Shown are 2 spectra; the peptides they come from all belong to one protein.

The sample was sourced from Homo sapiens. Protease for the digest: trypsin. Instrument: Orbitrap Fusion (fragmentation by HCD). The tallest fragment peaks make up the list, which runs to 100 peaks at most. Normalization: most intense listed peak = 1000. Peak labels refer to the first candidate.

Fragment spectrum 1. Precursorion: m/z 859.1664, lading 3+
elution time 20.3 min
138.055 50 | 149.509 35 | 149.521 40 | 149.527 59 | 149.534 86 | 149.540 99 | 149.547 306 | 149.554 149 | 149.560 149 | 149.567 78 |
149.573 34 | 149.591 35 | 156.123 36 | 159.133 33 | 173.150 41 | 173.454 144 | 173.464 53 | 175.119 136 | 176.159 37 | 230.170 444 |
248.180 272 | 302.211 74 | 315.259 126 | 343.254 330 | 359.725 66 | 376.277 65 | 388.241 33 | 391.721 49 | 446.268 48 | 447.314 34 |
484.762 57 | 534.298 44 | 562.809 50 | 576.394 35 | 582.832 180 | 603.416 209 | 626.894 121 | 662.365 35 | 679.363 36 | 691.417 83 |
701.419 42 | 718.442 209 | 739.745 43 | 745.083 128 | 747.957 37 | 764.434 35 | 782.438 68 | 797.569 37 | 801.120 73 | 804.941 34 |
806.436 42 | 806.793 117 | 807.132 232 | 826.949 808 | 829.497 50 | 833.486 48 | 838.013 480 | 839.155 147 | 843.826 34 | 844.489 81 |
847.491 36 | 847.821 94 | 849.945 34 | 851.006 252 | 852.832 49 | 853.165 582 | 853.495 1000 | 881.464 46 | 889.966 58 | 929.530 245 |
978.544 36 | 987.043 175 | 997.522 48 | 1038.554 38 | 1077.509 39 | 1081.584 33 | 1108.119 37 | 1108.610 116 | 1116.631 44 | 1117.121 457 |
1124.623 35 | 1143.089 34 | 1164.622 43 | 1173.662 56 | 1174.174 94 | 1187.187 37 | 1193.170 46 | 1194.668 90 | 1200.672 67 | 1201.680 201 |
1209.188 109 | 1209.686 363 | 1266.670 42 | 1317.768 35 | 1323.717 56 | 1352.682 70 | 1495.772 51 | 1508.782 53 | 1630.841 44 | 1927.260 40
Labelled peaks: 853.495 [precursor-NH3+++]; 853.165 [precursor-H2O+++]; 1117.121 [y15++]; 230.170 [tag ion]; 343.254 [b1]; 929.530 [b12++]; 603.416 [y3]; 718.442 [y4]; 987.043 [b13++]; 175.119 [y1]; 745.083 [y15+++]; 315.259 [a1]; 626.894 [b7++]; 1108.610 [y15-NH3++]; 1194.668 [y8]; 691.417 [b8++]; 302.211 [y3++]; 359.725 [y4++]; 889.966 [y13++]; 1323.717 [y9]; 701.419 [y4-NH3]; 747.957 [b9++]; 797.569 [b3]; 1108.119 [y15-H2O++]; 662.365 [y9++]; 1081.584 [y7]
Best hit: [TMT6plex]-LPK[TMT6plex]PSRDELFTDDK[TMT6plex]AR (confidence 99%)

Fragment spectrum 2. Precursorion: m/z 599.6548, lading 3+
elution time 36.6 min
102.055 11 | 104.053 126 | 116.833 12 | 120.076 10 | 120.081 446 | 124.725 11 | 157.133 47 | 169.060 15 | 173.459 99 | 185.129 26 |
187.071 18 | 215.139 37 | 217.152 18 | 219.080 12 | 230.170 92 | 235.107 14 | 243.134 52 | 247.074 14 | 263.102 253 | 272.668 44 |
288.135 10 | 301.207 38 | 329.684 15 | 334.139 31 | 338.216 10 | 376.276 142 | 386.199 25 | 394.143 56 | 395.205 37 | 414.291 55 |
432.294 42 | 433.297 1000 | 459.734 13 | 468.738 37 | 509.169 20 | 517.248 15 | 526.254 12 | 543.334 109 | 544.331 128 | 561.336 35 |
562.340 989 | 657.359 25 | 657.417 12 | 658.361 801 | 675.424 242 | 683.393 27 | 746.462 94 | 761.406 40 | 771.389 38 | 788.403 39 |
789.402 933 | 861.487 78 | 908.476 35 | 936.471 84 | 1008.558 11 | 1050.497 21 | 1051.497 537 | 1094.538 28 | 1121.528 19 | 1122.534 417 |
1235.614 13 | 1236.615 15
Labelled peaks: 433.297 [y2]; 562.340 [y3]; 789.402 [b5]; 658.361 [b4]; 1051.497 [b7]; 120.081 [imm. F]; 1122.534 [b8]; 263.102 [int(FD)]; 675.424 [y4]; 376.276 [y1]; 544.331 [y3-H2O]; 104.053 [imm. M]; 543.334 [b3]; 746.462 [y5]; 230.170 [tag ion]; 936.471 [b6]; 861.487 [y6]; 394.143 [int(DMF)]; 414.291 [b2]; 243.134 [int(LE)]; 157.133 [int(AL-CO)]; 272.668 [y3-H2O++]; 761.406 [a5]; 771.389 [b5-H2O]; 301.207 [b1]; 215.139 [int(LE-CO)]; 908.476 [a6]; 334.139 [int(FDA)]; 1094.538 [a8]; 185.129 [int(AL)]; 509.169 [int(DMFD)]; 217.152 [y2++]; 187.071 [int(DA)]; 1236.615 [y9-H2O]; 247.074 [int(DM)]; 235.107 [int(FD-CO)]; 1235.614 [b9]; 219.080 [int(DM-CO)]; 657.417 [y4-H2O]; 1008.558 [y7]; 102.055 [imm. E]; 338.216 [y4++]
Best hit: [TMT6plex]-ALEDMFDALEGK[TMT6plex] (confidence 99%)

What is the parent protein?
Carnitine O-palmitoyltransferase 2, mitochondrial (CPT2, P23786).

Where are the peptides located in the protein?
LPKPSRDELFTDDKAR (226-241), ALEDMFDALEGK (643-654).

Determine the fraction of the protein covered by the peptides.
28 of 658 residues (4%).